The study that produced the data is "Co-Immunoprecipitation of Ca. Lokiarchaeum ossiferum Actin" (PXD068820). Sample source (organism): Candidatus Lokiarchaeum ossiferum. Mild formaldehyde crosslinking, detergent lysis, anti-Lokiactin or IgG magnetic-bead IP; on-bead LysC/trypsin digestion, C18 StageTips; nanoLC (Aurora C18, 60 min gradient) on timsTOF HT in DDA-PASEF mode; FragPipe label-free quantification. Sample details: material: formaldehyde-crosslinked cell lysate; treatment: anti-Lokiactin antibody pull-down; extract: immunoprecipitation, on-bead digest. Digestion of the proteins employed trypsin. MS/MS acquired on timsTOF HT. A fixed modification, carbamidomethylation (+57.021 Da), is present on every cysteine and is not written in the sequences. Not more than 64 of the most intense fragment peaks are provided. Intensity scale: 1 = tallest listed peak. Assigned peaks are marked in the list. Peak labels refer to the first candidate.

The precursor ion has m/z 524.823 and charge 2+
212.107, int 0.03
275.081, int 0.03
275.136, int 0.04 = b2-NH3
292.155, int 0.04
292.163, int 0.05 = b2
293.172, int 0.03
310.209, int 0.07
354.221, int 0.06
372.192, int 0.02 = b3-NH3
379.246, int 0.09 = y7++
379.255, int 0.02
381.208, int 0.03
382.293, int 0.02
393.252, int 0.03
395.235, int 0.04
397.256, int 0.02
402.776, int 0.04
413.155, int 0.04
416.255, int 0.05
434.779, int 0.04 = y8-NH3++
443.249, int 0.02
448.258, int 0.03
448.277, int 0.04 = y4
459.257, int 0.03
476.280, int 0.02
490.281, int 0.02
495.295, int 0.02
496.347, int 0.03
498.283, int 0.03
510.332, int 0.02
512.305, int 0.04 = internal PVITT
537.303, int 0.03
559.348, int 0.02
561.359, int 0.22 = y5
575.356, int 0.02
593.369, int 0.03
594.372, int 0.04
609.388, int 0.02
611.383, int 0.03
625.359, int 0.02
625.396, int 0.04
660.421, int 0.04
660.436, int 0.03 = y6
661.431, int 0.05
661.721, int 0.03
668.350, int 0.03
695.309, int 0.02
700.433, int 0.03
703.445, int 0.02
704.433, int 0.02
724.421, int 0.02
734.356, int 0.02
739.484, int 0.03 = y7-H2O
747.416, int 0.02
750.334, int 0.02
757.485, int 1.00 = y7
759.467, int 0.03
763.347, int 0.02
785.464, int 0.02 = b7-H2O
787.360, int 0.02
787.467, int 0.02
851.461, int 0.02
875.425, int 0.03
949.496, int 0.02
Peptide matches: {"YKPVITTVK": "fairly high, 90%"}
Backbone bonds with an ion: 4 of 8; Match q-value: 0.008; Species: Candidatus Lokiarchaeum; Neutral mass: 1047.631 Da